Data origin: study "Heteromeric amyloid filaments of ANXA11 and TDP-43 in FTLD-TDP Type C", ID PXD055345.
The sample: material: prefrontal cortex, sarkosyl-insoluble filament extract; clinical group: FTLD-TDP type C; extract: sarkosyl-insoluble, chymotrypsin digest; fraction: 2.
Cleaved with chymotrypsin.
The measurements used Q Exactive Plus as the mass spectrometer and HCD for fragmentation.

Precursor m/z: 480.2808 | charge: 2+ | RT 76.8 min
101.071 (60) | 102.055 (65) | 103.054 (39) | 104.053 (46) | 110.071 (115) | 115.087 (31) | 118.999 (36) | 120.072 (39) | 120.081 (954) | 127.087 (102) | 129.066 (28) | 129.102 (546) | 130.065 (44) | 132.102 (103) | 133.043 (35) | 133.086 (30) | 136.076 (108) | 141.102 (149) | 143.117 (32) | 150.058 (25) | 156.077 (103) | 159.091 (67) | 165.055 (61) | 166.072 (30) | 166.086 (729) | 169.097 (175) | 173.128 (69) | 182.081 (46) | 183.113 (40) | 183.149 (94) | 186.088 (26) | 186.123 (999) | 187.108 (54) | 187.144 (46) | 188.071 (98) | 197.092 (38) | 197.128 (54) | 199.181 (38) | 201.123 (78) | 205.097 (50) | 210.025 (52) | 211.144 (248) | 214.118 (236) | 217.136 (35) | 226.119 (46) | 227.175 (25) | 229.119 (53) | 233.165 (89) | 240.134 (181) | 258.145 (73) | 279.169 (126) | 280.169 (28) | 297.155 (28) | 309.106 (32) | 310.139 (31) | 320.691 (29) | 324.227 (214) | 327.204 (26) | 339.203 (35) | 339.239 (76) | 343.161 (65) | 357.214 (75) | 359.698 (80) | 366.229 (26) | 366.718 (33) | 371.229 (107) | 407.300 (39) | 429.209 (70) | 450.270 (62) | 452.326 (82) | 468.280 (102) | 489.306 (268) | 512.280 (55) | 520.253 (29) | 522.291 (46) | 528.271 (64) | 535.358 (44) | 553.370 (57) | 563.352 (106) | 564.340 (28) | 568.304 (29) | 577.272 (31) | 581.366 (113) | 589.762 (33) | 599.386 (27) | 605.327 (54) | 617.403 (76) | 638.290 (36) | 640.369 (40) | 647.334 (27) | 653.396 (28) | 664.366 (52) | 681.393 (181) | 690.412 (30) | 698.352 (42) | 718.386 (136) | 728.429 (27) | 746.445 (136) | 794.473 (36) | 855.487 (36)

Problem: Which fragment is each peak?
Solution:
- 166.086: y1 +F
- 279.169: y2 +I
- 489.306: y4 +PL
- 617.403: y5 +K
- 746.445: y6 +E
- 214.118: b2 +NV
- 343.161: b3 +E
- 568.304: b5 +KP
- 681.393: b6 +L
- 794.473: b7 +I
- 728.429: y6-H2O
- 197.092: b2-NH3
- 664.366: b6-NH3
- 186.123: a2
- 653.396: a6
- 183.149: PL-CO internal
- 199.181: LI-CO internal
- 201.123: VE-CO internal
- 211.144: PL internal
- 227.175: LI internal
- 229.119: VE internal
- 240.134: EK-H2O internal
- 258.145: EK internal
- 324.227: PLI internal
- 339.203: VEK-H2O internal
- 339.239: KPL internal
- 357.214: VEK internal
- 452.326: KPLI internal
- 468.280: EKPL internal
- 102.055: immonium E
- 120.081: immonium F

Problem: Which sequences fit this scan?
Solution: NVEKPLIF
Probability: 99%

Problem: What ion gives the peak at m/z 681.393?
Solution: The identity of the m/z 681.393 peak is b6: the first 6 residues (NVEKPL), charge 1+.